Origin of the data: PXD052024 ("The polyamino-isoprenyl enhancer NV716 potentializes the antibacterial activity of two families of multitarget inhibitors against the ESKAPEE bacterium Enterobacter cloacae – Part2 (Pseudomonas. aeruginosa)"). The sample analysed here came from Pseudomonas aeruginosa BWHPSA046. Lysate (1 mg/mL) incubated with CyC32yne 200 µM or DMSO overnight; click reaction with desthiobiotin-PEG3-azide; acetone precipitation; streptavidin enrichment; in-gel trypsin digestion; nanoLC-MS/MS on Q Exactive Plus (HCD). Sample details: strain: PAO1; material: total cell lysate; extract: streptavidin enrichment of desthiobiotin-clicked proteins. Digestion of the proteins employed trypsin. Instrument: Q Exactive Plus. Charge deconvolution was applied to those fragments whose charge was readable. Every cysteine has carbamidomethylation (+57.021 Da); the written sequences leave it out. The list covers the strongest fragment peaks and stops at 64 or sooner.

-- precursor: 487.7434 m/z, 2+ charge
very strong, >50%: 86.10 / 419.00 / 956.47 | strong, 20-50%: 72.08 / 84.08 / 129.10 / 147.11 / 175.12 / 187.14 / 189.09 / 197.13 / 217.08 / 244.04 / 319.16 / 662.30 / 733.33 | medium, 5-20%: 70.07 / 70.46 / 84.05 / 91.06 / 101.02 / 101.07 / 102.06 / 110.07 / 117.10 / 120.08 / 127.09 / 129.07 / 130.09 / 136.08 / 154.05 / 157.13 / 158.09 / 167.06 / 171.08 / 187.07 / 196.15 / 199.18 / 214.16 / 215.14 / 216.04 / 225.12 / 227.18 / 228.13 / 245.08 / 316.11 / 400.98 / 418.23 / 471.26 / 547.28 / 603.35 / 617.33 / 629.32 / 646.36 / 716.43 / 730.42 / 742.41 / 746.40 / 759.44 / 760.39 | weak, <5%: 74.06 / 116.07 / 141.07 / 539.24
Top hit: QLADEVGDK (firm, 99%)
PTMs: none | Molecular formula: C40H67N11O17 | Share of listed intensity explained: 36% | Cleavages seen: 6 of 8 | Observed mass: 973.472 Da
Fragment assignments: 72.08 imm. V, 84.05 imm. E-18, 84.08 imm. K-17, 86.10 imm. L/I, 101.07 a1, 102.06 imm. E, 129.10 y1-18, 130.09 y1-17, 147.11 y1, 214.16 a2, 225.12 b2-17, 316.11 internal ADE, 319.16 y3, 418.23 y4, 539.24 b5-18, 547.28 y5, 662.30 y6, 733.33 y7